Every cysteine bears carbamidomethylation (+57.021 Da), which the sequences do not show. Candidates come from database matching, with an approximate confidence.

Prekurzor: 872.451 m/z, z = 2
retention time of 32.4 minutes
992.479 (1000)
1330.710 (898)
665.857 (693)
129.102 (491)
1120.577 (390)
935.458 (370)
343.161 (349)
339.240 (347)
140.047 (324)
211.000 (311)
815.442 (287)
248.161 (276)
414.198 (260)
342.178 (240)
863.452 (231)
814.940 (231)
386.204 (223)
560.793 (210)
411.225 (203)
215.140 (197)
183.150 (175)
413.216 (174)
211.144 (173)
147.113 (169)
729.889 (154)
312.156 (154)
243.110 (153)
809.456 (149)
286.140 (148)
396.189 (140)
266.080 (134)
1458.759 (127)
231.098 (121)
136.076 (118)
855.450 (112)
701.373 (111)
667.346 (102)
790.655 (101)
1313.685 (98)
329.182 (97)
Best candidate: N(deam)GLGAPIKGPGNAGQYTK
Confidence: probable
Mods: deamidation on N1 | Elemental formula: C76H122N22O25 | Monoisotopic mass: 1742.8951 Da | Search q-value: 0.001 | Protein match: Acidic mammalian chitinase-like (LOC116288316, A0A6P8HE76)
Labelled peaks: 129.102: y1-H2O, 136.076: Imm-Y, 147.113: y1, 183.150: internal-PI-CO, 211.144: internal-PI, 243.110: internal-GNA, 248.161: y2, 286.140: b3, 339.240: internal-PIK, 343.161: b4, 386.204: a5, 396.189: b5-H2O, 411.225: y3, 414.198: b5, 560.793: y11++, 665.857: y13++, 667.346: y6, 701.373: y14++, 729.889: y15++, 809.456: b9, 814.940: y17++, 815.442: y17++ iso1, 863.452: parent-H2O++, 935.458: y9, 992.479: y10, 1120.577: y11, 1313.685: y13-NH3, 1330.710: y13, 1458.759: y15

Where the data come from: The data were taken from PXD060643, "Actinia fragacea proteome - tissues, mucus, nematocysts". In terms of species, the sample is from Actinia fragacea. Sample conditions: extract: SDT buffer protein extract, trypsin digest. The sample was digested using trypsin. Acquisition details: instrument Q Exactive HF, fragmentation HCD.